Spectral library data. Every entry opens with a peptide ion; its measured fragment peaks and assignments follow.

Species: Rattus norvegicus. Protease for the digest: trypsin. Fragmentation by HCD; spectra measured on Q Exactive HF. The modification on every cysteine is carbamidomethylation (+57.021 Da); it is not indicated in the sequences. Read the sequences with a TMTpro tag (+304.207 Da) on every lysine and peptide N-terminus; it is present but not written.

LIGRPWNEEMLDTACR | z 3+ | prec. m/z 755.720
120.081 12
136.076 42
158.093 16 y1-NH3
159.092 10 immonium W
171.076 7
172.108 6
175.119 51 y1
228.098 9
230.170 27
233.181 11
256.145 10
284.139 9
303.201 41
305.214 28 tag ion
310.187 6
318.123 29 y2-NH3
323.225 14
335.150 7 y2
351.727 36
388.288 9
389.160 7 y3-NH3
390.304 9 a1
398.182 8 internal PWN
404.283 11
406.187 7 y3
418.299 28 b1
419.257 12
434.257 27
451.320 32
452.283 9
463.208 11
507.235 100 y4
508.342 40
531.383 11 b2
533.326 34
553.273 11
582.321 8
605.395 59
622.262 8 y5
632.394 19
690.333 7
697.348 72
700.387 14 b9++
702.447 52
727.479 16 b4-NH3
735.345 7 y6
765.907 8 b10++
791.380 8
832.417 11
860.411 81
866.386 13 y7
879.963 15 b12++
945.501 6
961.486 9
973.495 37
995.430 9 y8
1046.505 7
1053.008 17
1054.513 12
1086.579 10
1124.471 6 y9
1238.517 8 y10
1521.646 23 y12
1603.797 8
Confidence in the match: 0.99

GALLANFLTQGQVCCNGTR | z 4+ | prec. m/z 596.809
120.081 30 immonium F
136.076 45
158.092 3 y1-NH3
169.061 3
175.119 10 y1
178.065 3
183.113 4
186.087 12 internal AN
213.087 3
230.113 5 internal TQ
230.170 6
234.124 5
273.682 10
288.134 3
294.692 3
297.119 3
300.137 9
304.026 6
305.214 11 tag ion
330.224 8
333.155 3 internal ANF
333.188 3 y3
361.201 3
362.235 7 b1
365.743 3
388.287 4
389.195 10
390.303 4
401.217 3
405.277 5 a2
407.206 8
417.190 6
418.298 21
430.204 3 y4-NH3
433.273 33 b2
435.201 8
435.324 3
447.231 6 y4
451.320 14
453.212 3
468.278 7
481.207 3
496.298 4
518.362 7 a3
545.353 3
546.357 100 b3
565.817 3
581.362 3
588.380 4
607.262 9 y5
624.367 3
631.446 6 a4
659.441 53 b4
702.483 3 a5
718.404 5
725.416 3
730.478 46 b5
750.267 3 y6-NH3
767.292 22 y6
844.521 8 b6
853.473 10
861.518 4
866.360 9 y7
1051.440 9 y9
Confidence in the match: 0.99

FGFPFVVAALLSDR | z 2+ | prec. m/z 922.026
120.081 50 immonium F
136.076 100
159.092 20
169.134 21
175.119 62 y1
183.149 26
197.129 18
201.124 15
211.144 17
217.134 19
230.170 33
231.098 12
233.180 18
242.150 30 internal VAA
245.128 22
263.139 10
268.166 16
272.172 20
300.119 18
304.023 28
305.214 34 tag ion
306.693 13
323.225 28
344.197 21 internal PFV
367.234 26
376.252 11
377.216 11
388.288 14
404.283 21
424.288 18 a1
431.263 11
431.765 12
436.255 17
441.280 10
451.320 55
452.283 32 b1
491.802 22
500.286 12
505.800 15
506.301 16
507.292 31
509.306 33 b2
514.303 11 internal PFVVA
546.357 12
562.340 15
585.340 12 y5-H2O
618.378 13
620.376 91
628.378 29 a3
656.372 26 b3
675.400 23
689.414 10
733.461 42
745.419 11 y7
861.519 52
900.495 20 b5
999.560 10 b6
1025.584 10
1187.680 27 y11
1391.767 14 y13
1681.910 13
1682.906 18
1686.927 13
1687.926 19
Confidence in the match: 0.99

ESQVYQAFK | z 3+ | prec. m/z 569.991
120.081 19 immonium F
136.076 100 immonium Y
147.044 3
155.082 3
158.093 3
172.108 2
175.119 14
181.097 12
182.093 2
187.144 4
191.118 3
230.114 3
230.170 11
233.180 3
235.144 3
252.146 3
275.102 3
292.129 11 internal YQ
304.027 6
305.214 11 tag ion
316.172 3
319.184 3
319.686 36
323.225 4
368.229 5
376.229 15
388.288 4
390.241 3
406.262 3 a1
434.257 22 b1
436.254 2
440.283 4
449.225 4
450.316 2
451.320 37 y1
466.252 9
468.278 17
503.279 9 b2-H2O
520.306 5
521.289 18 b2
537.290 22
538.316 14
598.389 24 y2
603.345 6
605.320 3
621.353 17 a3
630.338 3
631.340 31 b3-H2O
638.367 3
648.344 4
649.348 82 b3
652.317 8
669.426 16 y3
702.414 3
720.422 13 a4
730.410 11 b4-H2O
747.415 3
748.417 39 b4
765.401 5
780.457 5 y4-NH3
813.448 9
831.458 5
867.432 9
911.480 5 b5
Confidence in the match: 0.99

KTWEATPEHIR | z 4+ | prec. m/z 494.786
120.081 46
136.076 9
158.092 23 y1-NH3
159.092 37 immonium W
175.119 100 y1
187.087 6
190.097 17
199.108 11 internal TP
207.643 8
213.087 6
213.135 7 y3++
223.155 13 internal HI-CO
230.170 22
233.180 7
249.098 12 internal EH-H2O
251.150 11 internal HI
267.109 11 internal EH
271.176 8 y2-NH3
274.690 6
288.203 17 y2
304.020 6
305.160 50
305.214 43 tag ion
322.241 6
323.225 13
326.182 21 y5++
332.887 7
354.218 7
355.264 11
364.161 22 internal PEH
369.262 26 b1++
377.909 10
388.287 23
397.772 6
404.282 6
405.788 7
406.262 16
408.187 6
408.235 16 y3-NH3
410.780 6 b2-H2O++
418.298 17
419.283 6
419.785 57 b2++
425.262 57 y3
451.320 37
498.828 23
512.825 33 b3++
519.346 7
519.844 9
536.294 7 y4-H2O
548.373 6
552.368 10
554.304 33 y4
563.349 17
576.846 8
577.346 66 b4++
584.365 6
612.865 11 b5++
634.330 11 y5-NH3
651.357 94 y5
715.407 6
752.406 6 y6
823.442 10 y7
993.549 6
Confidence in the match: 0.99